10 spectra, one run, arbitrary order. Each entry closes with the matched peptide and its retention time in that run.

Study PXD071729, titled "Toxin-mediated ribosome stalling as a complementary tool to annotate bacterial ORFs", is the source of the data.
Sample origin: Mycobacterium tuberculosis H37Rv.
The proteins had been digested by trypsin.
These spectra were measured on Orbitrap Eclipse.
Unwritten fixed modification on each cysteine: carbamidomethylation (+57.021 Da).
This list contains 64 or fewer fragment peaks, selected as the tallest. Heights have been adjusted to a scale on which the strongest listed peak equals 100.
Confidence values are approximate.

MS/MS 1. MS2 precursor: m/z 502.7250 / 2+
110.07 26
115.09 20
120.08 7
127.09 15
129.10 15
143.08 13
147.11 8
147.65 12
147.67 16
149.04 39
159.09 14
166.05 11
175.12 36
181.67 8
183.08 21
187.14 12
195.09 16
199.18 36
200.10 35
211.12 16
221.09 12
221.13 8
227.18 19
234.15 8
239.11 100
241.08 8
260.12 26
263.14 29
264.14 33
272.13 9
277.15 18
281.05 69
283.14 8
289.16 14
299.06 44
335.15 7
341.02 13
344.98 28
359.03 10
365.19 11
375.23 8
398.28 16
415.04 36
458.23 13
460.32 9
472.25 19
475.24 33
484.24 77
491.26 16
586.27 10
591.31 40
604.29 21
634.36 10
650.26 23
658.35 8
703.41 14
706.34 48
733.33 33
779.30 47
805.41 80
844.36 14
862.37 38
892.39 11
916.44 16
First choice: AAEEEWNR, probability 0.99
Fragment assignments:
862.37 y(6)
175.12 y(1)
475.24 y(3)
733.33 y(5)
604.29 y(4)
115.09 a(2)
844.36 y(6)-H2O
159.09 immonium W
289.16 y(2)
143.08 b(2)
586.27 y(4)-H2O
272.13 y(2)-NH3
Apparently also in the isolation window: AQVDSESLR, 2+, precursor 502.75. Ions: b(2) 200.10, y(3) 375.23, y(5) 591.31, y(6) 706.34, y(7) 805.41
RT (min): 34.1

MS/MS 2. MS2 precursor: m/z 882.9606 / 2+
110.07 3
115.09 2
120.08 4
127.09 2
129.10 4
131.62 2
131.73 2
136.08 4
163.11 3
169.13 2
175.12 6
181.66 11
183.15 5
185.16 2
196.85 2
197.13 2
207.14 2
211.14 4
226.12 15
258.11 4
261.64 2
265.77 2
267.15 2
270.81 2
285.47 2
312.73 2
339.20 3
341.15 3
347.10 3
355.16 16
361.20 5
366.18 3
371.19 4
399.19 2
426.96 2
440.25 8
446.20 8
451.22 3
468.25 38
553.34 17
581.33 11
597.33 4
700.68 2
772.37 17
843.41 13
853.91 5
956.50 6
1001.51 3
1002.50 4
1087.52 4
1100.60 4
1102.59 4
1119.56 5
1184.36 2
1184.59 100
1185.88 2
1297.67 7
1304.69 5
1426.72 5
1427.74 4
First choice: LPQELPMLAPGQEWR, probability 0.99
Fragment assignments:
1184.59 y(10)
468.25 b(4)
553.34 a(5)
772.37 y(6)
355.16 int(PQE)
226.12 int(PQ)
843.41 y(7)
581.33 b(5)
440.25 a(4)
1297.67 y(11)
956.50 y(8)
175.12 y(1)
183.15 a(2)
361.20 y(2)
1426.72 y(12)
371.19 int(QEL)
211.14 b(2)
258.11 int(QE)
339.20 b(3)
451.22 b(4)-NH3
RT (min): 98.9

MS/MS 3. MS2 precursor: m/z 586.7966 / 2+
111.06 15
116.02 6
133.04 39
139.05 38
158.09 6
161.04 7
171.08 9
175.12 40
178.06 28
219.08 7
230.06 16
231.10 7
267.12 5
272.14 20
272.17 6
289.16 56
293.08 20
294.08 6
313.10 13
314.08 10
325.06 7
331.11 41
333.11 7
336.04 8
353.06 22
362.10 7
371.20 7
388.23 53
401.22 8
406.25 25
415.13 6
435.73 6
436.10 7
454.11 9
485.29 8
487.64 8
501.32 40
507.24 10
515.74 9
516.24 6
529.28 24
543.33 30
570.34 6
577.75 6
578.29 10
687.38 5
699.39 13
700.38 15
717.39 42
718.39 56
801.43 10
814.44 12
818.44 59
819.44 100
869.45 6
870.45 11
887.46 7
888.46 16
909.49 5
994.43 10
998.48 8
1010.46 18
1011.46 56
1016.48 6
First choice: DMDAVRPVNR, probability 0.98
Fragment assignments:
289.16 y(2)
388.23 y(3)
175.12 y(1)
406.25 y(7)^2
529.28 y(9)^2
272.14 y(2)-NH3
578.29 prec-NH3^2
485.29 y(4)
998.48 b(9)
219.08 a(2)
362.10 b(3)
371.20 y(3)-NH3
158.09 y(1)-NH3
415.13 b(4)-H2O
909.49 y(8)-NH3
RT (min): 37.0

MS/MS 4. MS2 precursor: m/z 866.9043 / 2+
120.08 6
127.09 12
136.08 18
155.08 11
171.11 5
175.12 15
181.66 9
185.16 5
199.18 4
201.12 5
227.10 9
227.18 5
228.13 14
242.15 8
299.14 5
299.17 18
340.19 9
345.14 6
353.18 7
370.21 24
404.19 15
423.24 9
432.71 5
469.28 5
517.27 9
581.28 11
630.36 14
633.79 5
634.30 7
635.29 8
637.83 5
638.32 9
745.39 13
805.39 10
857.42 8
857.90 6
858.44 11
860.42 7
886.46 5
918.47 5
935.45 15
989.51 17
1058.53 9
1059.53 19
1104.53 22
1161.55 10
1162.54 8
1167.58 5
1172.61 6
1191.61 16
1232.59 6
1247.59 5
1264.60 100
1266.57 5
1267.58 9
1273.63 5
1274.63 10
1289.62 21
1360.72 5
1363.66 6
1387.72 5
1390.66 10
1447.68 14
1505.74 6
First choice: GPMGTGQDMLDLLGGDR, probability 0.99
Fragment assignments:
1104.53 y(10)
1289.62 y(12)
989.51 y(9)
404.19 y(4)
175.12 y(1)
1447.68 y(14)
630.36 y(6)
745.39 y(7)
127.09 a(2)
155.08 b(2)
1390.66 y(13)
517.27 y(5)
857.90 prec-H2O^2
1232.59 y(11)
Apparently also in the isolation window: VQAAVPFYGVYDFTR, 2+, precursor 866.94. Ions: b(2) 228.13, b(3) 299.17, b(4) 370.21, y(3) 423.24, b(5) 469.28, y(7) 857.42, y(10) 1264.60, y(11) 1363.66, y(13) 1505.74
RT (min): 101.4

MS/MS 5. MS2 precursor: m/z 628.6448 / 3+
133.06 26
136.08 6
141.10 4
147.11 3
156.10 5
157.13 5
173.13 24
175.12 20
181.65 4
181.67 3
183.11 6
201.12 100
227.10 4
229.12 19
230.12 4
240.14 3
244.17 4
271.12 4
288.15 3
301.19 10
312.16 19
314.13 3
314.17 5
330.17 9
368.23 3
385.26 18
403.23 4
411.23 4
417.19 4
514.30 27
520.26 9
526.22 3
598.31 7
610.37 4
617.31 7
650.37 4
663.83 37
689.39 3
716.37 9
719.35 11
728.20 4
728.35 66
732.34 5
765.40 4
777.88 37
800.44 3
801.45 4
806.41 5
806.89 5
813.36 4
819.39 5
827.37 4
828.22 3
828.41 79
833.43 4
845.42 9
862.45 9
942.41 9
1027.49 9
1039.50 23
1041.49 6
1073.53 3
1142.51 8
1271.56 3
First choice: DITVEMRPPTDDEPIR, probability 0.99
Fragment assignments:
201.12 a(2)
828.41 y(14)^2
728.35 y(12)^2
777.88 y(13)^2
663.83 y(11)^2
514.30 y(4)
175.12 y(1)
229.12 b(2)
312.16 b(3)-H2O
385.26 y(3)
719.35 y(12)-H2O^2
330.17 b(3)
845.42 b(7)
598.31 y(10)^2
819.39 y(14)-H2O^2
411.23 b(4)-H2O
417.19 int(EMR)
227.10 int(EP)
368.23 y(3)-NH3
288.15 int(MR)
314.13 int(PTD)
RT (min): 75.6

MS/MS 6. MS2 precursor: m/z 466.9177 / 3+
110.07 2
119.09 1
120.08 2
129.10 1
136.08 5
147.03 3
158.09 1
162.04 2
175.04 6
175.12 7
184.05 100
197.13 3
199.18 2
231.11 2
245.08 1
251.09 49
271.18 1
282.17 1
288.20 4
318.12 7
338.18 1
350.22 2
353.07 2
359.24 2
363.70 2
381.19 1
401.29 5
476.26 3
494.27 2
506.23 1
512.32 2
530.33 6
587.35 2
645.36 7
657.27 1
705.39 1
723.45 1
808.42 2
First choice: IVHSGPYDELLR, probability 0.99
Fragment assignments:
645.36 y(5)
175.12 y(1)
530.33 y(4)
136.08 immonium Y
401.29 y(3)
288.20 y(2)
476.26 b(5)-H2O
350.22 b(3)
494.27 b(5)
110.07 immonium H
512.32 y(4)-H2O
808.42 y(6)
271.18 y(2)-NH3
381.19 int(VHSG)
158.09 y(1)-NH3
RT (min): 67.8

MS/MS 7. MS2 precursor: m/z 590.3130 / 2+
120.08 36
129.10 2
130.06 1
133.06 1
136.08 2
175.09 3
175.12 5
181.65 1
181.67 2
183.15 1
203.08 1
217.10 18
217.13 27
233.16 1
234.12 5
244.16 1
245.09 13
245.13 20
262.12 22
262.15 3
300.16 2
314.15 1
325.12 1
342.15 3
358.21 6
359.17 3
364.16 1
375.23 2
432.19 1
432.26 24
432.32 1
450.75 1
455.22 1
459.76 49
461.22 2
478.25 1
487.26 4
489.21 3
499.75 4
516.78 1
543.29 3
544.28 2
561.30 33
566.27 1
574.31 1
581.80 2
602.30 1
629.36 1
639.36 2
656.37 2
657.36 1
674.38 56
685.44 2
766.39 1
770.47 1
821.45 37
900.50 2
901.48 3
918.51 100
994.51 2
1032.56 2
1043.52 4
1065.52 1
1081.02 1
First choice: FNPFLEGLSR, probability 0.99
Fragment assignments:
918.51 y(8)
674.38 y(6)
459.76 y(8)^2
821.45 y(7)
120.08 immonium F
561.30 y(5)
432.26 y(4)
262.12 b(2)
245.13 y(2)-NH3
245.09 b(2)-NH3
358.21 y(3)-NH3
234.12 a(2)
175.12 y(1)
487.26 int(PFLE)
262.15 y(2)
543.29 y(5)-H2O
342.15 b(3)-NH3
901.48 y(8)-NH3
489.21 b(4)-NH3
359.17 b(3)
581.80 prec-NH3^2
900.50 y(8)-H2O
544.28 y(5)-NH3
1032.56 y(9)
375.23 y(3)
656.37 y(6)-H2O
300.16 int(LEG)
657.36 y(6)-NH3
516.78 y(9)^2
602.30 b(5)-NH3
450.75 y(8)-H2O^2
RT (min): 94.6

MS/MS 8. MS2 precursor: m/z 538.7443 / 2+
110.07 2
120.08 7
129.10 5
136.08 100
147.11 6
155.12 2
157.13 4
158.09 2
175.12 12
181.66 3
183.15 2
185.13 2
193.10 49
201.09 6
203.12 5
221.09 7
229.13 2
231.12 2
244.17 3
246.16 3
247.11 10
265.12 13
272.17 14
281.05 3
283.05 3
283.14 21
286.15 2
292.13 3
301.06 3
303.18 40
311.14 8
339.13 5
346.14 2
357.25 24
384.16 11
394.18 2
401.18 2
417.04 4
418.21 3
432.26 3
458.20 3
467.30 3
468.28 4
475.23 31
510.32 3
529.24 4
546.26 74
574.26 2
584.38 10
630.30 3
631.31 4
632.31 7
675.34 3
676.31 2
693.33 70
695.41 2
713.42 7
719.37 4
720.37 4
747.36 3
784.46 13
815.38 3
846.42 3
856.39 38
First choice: GYYFAGDGAR, probability 0.99
Fragment assignments:
136.08 immonium Y
546.26 y(6)
693.33 y(7)
193.10 a(2)
303.18 y(3)
856.39 y(8)
475.23 y(5)
283.14 int(YF-CO)
265.12 y(6)-NH3^2
175.12 y(1)
384.16 b(3)
311.14 int(YF)
221.09 b(2)
120.08 immonium F
529.24 y(6)-NH3
458.20 y(5)-NH3
246.16 y(2)
418.21 y(4)
158.09 y(1)-NH3
286.15 y(3)-NH3
229.13 y(2)-NH3
676.31 y(7)-NH3
Apparently also in the isolation window: EYAEVQPLK, 2+, precursor 538.78. Ions: y(1) 147.11, y(3) 357.25, y(5) 584.38, y(6) 713.42, y(7) 784.46
RT (min): 53.1

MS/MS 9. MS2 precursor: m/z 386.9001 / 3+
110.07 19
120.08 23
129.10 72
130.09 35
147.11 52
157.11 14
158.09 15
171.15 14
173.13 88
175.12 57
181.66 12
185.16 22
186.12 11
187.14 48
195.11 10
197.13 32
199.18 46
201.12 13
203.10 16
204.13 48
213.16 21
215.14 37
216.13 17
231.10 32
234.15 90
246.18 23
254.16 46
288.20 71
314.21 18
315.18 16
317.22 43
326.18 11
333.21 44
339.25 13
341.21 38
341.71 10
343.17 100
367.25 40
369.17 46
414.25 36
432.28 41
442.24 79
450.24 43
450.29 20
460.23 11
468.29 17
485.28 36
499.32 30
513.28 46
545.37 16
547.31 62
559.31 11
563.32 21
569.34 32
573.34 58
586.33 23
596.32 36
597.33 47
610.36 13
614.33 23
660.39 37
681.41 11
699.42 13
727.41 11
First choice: RGEVATLVVSK, probability 0.99
Fragment assignments:
343.17 b(3)
234.15 y(2)
442.24 b(4)
129.10 y(1)-H2O
147.11 y(1)
513.28 b(5)
333.21 y(3)
432.28 y(4)
485.28 a(5)
596.32 b(6)-H2O
414.25 a(4)
130.09 y(1)-NH3
614.33 b(6)
586.33 a(6)
314.21 int(TLV)
216.13 y(2)-H2O
315.18 a(3)
545.37 y(5)
699.42 a(7)
727.41 b(7)
RT (min): 47.9

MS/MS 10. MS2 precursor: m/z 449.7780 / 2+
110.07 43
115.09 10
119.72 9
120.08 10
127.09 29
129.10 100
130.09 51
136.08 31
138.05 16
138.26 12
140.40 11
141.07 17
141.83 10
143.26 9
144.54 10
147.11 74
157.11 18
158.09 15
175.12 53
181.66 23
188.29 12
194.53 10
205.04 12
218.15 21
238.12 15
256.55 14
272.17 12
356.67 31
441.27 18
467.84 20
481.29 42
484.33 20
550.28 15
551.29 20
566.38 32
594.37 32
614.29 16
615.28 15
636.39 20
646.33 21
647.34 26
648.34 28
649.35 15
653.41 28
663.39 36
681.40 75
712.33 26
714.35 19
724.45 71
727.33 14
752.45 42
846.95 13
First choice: RPAVGLSAK, probability 0.99
Fragment assignments:
129.10 y(1)-H2O
681.40 b(7)
147.11 y(1)
724.45 a(8)
130.09 y(1)-NH3
752.45 b(8)
481.29 b(5)
663.39 b(7)-H2O
594.37 b(6)
566.38 a(6)
653.41 a(7)
218.15 y(2)
RT (min): 31.3